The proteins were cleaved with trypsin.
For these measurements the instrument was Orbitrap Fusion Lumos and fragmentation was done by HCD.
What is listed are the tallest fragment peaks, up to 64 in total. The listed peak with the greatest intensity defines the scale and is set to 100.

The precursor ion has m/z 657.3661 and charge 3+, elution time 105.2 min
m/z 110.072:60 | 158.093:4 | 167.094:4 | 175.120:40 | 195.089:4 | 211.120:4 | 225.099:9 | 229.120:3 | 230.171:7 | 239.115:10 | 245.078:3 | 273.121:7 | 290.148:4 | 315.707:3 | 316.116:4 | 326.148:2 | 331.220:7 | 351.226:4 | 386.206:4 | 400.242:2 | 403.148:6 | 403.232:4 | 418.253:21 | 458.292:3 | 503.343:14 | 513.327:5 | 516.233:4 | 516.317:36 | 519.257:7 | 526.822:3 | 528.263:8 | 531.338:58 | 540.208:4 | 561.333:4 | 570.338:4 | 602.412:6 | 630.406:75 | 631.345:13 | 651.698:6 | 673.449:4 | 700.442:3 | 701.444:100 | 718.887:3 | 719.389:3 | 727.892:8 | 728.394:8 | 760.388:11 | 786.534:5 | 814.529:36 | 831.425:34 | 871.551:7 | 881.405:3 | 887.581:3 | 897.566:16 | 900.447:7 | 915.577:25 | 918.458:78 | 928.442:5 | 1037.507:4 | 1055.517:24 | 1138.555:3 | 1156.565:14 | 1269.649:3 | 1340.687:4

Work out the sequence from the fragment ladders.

The precursor is at m/z 657.3661, its charge is 3+, and its neutral mass is 1969.076 Da.

y fragments, read from the C-terminus, starting with one water and one proton (19.018):
y1 175.120: +156.102 = R
y2 290.148: +115.028 = D
y3 403.232: +113.084 = L/I
y4 516.317: +113.085 = L/I
y5 631.345: +115.028 = D
y6 760.388: +129.043 = E
y7 831.425: +71.037 = A
y8 918.458: +87.033 = S
y9 1055.517: +137.059 = H
y10 1156.565: +101.048 = T
y11 1269.649: +113.084 = L/I
y12 1340.687: +71.038 = A
MH+ exceeds the last y ion by 629.40, corresponding to a gap of unknown composition

b ions, from the N-terminus, starting at a proton (1.007):
b1 331.220: +330.213 = T with the terminal +229.16
b2 418.253: +87.033 = S
b3 531.338: +113.085 = L/I
b4 630.406: +99.068 = V
b5 701.444: +71.038 = A
b6 814.529: +113.085 = L/I
b7 915.577: +101.048 = T

Peptide match [TMT6plex]-TSIVALTHSAEDLLDR; calc. mass 1969.068 Da. The masses do not tell L from I, so that choice is not read from the ladders.

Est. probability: 99%
Ion assignments: 175.12: y1 | 290.15: y2 | 403.23: y3 | 516.32: y4 | 631.35: y5 | 760.39: y6 | 831.43: y7 | 918.46: y8 | 1055.52: y9 | 528.26: y9^2 | 1156.57: y10 | 1269.65: y11 | 1340.69: y12 | 331.22: b1 | 418.25: b2 | 531.34: b3 | 630.41: b4 | 701.44: b5 | 814.53: b6 | 915.58: b7 | 526.82: b8^2 | 570.34: b9^2 | 727.89: b12^2 | 158.09: y1-NH3 | 273.12: y2-NH3 | 386.21: y3-NH3 | 900.45: y8-H2O | 1037.51: y9-H2O | 519.26: y9-H2O^2 | 1138.56: y10-H2O | 400.24: b2-H2O | 513.33: b3-H2O | 897.57: b7-H2O | 561.33: b9-H2O^2 | 718.89: b12-H2O^2 | 503.34: a3 | 602.41: a4 | 673.45: a5 | 786.53: a6 | 887.58: a7 | 651.70: precursor-NH3^3 | 211.12: int. TH-CO | 225.10: int. HS | 229.12: int. DL | 239.12: int. TH | 245.08: int. ED | 316.12: int. AED | 326.15: int. THS | 403.15: int. SAED | 110.07: imm. H | 230.17: cleaved tag | 719.39: b12-H2O^2 iso1 | 728.39: b12^2 iso1